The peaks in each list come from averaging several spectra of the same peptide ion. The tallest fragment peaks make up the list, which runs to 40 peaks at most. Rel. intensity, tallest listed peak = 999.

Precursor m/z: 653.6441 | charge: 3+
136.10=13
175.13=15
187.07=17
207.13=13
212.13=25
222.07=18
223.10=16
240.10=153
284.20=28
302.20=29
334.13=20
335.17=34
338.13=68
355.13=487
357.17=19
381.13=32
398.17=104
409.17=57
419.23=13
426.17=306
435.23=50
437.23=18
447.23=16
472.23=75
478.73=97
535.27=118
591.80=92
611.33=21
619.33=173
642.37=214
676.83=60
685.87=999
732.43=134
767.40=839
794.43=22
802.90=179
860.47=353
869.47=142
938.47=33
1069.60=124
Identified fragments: y1 (175.13); y2 (335.17); y3 (472.23); y4 (619.33); y5 (732.43); y6 (869.47); y6²⁺ (435.23); y7²⁺ (478.73); y8 (1069.60); y8²⁺ (535.27); y9²⁺ (591.80); y10²⁺ (642.37); y11²⁺ (685.87); y12²⁺ (767.40); y13²⁺ (802.90); y14²⁺ (860.47); b2 (240.10); b3 (355.13); b4 (426.17); y7-H2O (938.47); y11-H2O²⁺ (676.83); b3-NH3 (338.13); b4-NH3 (409.17); a2 (212.13); a4 (398.17); immonium Y (136.10)
Possible peptides:
1) E[Glu->pyro-Glu]QDAYSTLLSHIFHC[Carbamidomethyl]R: 99%
Calculated monoisotopic mass: 1957.9105 Da; Order not shown by the fragments: E1-Q2

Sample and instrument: The sample was obtained from Rattus norvegicus. MS/MS fragmentation: CID. Fragments were measured at unit resolution, so match them within 0.5 m/z.